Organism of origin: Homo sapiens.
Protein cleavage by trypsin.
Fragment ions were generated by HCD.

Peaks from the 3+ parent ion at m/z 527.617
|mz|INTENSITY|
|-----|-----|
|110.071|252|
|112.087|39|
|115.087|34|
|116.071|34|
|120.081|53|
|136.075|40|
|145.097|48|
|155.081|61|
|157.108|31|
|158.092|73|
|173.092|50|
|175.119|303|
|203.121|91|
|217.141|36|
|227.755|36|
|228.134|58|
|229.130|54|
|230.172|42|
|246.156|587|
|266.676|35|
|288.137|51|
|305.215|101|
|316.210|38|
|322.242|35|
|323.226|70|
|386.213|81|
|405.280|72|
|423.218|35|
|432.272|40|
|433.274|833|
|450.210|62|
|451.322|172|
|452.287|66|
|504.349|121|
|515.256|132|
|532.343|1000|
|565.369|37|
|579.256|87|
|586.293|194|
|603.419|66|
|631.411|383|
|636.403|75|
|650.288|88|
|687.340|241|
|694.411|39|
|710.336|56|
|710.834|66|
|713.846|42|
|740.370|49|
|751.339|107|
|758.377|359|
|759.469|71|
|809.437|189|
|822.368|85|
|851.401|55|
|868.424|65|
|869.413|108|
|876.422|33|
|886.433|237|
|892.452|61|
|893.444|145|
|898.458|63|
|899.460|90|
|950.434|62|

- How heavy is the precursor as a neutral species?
  1579.829 Da, which is the difference m/z − 1.00728 multiplied by 3.

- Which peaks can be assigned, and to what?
  imm R-NH3 at 112.087, int(AT-CO) at 145.097, int(AT-H2O) at 155.081, y1-H2O at 157.108, y1-NH3 at 158.092, int(AT) at 173.092, y1 at 175.119, int(VQ) at 228.134, cleaved tag at 305.215, y3-CH4SO at 386.213, a1 at 405.280, b1 at 433.274, y3 at 450.210, a2 at 504.349, y4-CH4SO at 515.256, b2 at 532.343, y4 at 579.256, y5-CH4SO at 586.293, a3 at 603.419, b3 at 631.411, y5 at 650.288, y6-CH4SO at 687.340, y6 at 751.339, y7-CH4SO at 758.377, b4 at 759.469, y7 at 822.368, y8-CH4SO at 886.433, y8 at 950.434

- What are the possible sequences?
  (tmtpro)-QVVQATAEQM(ox)R
Est. probability: 99%
Alternatives: nothing close

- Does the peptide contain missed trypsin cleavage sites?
  No, none.